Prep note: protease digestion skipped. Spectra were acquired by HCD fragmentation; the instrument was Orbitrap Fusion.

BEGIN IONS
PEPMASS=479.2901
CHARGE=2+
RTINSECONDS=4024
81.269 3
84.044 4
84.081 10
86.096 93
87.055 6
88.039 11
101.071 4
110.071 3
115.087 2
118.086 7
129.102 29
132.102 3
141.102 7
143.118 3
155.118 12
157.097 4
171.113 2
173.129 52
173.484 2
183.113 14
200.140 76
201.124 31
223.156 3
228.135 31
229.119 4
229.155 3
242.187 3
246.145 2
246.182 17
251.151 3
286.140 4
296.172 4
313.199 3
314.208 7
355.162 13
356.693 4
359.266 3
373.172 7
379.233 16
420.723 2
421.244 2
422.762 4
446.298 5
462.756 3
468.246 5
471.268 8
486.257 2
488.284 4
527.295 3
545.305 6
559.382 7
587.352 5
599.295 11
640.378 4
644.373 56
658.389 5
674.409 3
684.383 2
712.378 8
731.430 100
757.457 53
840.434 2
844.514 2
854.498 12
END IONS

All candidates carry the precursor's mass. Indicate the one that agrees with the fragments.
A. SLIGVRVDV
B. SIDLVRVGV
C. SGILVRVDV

Option A: SLIGVRVDV. Series b and y, matched ions: 8 for A, 4 for B and 3 for C.

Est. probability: 0.95
Annotation:
  86.096 L/I immonium
  88.039 D immonium
  118.086 y1+
  129.102 int. GV-CO
  143.118 int. IG-CO
  157.097 int. GV
  171.113 int. IG
  173.129 a2+
  183.113 b2-H2O+
  201.124 b2+
  313.199 int. GVR
  314.208 b3+
  379.233 y7++
  488.284 y4+
  587.352 y5+
  644.373 y6+
  757.457 y7+
Probable co-eluting peptide: NIGDISIKV/2 at m/z 479.78, with b2+ 228.135, y2+ 246.182, y3+ 359.266, y4+ 446.298, y5+ 559.382, y6+ 674.409, y7+ 731.430, y8+ 844.514